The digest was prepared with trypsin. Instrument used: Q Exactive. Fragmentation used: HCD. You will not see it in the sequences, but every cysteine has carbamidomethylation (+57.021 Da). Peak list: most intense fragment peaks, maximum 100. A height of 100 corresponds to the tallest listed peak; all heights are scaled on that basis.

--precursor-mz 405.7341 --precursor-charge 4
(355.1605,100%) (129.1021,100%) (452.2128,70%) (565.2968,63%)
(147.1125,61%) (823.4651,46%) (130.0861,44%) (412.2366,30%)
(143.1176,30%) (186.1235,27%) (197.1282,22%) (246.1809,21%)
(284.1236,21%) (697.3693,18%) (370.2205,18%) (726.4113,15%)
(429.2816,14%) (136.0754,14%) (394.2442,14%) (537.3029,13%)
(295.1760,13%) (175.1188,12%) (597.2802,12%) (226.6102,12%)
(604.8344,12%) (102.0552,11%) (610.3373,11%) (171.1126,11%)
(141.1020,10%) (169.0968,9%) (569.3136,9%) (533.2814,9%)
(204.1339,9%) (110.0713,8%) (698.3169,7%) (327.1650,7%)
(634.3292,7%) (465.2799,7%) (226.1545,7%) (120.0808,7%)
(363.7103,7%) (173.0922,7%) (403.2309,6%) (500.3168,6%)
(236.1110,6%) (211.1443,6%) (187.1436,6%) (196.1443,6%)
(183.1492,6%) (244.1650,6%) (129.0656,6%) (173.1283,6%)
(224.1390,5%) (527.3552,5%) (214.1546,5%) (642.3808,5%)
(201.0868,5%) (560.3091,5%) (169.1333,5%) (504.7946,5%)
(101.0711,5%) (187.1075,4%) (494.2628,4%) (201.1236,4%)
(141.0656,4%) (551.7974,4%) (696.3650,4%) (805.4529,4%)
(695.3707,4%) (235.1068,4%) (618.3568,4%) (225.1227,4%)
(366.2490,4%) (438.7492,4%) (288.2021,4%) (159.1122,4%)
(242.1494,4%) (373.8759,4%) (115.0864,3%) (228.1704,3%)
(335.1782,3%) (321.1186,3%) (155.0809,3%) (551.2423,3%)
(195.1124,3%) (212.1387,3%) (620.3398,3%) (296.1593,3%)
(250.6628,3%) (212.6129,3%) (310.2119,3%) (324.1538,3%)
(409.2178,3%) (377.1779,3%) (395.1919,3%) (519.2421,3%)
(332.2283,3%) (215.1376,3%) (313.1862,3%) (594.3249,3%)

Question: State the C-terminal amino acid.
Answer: The residue is lysine (K).

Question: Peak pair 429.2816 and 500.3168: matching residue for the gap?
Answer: Delta = 71.0352; match: alanine (A) (residue mass 71.0371).

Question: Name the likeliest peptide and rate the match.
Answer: QLAVAEGKPPEAPKGK
Match probability: 0.99

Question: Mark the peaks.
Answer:
147.1125  y1 +K
204.1339  y2 +G
332.2283  y3 +K
429.2816  y4 +P
500.3168  y5 +A
250.6628  y5 2+
726.4113  y7 +PE
363.7103  y7 2+
823.4651  y8 +P
412.2366  y8 2+
504.7946  y10 2+ +GK
569.3136  y11 2+ +E
604.8344  y12 2+ +A
242.1494  b2 +QL
313.1862  b3 +A
129.1021  y1-H2O
130.0861  y1-NH3
186.1235  y2-H2O
187.1075  y2-NH3
805.4529  y8-H2O
403.2309  y8-H2O 2+
560.3091  y11-H2O 2+
224.1390  b2-H2O
225.1227  b2-NH3
295.1760  b3-H2O
296.1593  b3-NH3
394.2442  b4-H2O
465.2799  b5-H2O
594.3249  b6-H2O
438.7492  b9-H2O 2+
551.7974  b11-H2O 2+
101.0711  a1
214.1546  a2
324.1538  PPE internal
395.1919  PPEA internal
620.3398  PPEAPK internal
102.0552  imm E

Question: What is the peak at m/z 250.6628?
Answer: Peak m/z 250.6628 -> y5 2+: the last 5 residues (APKGK), charge 2+.

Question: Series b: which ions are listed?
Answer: b2 and b3.

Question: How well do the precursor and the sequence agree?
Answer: The theoretical m/z is 405.7333, which gives an error of +1.9 ppm.

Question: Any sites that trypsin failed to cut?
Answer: It contains 1, located after K14.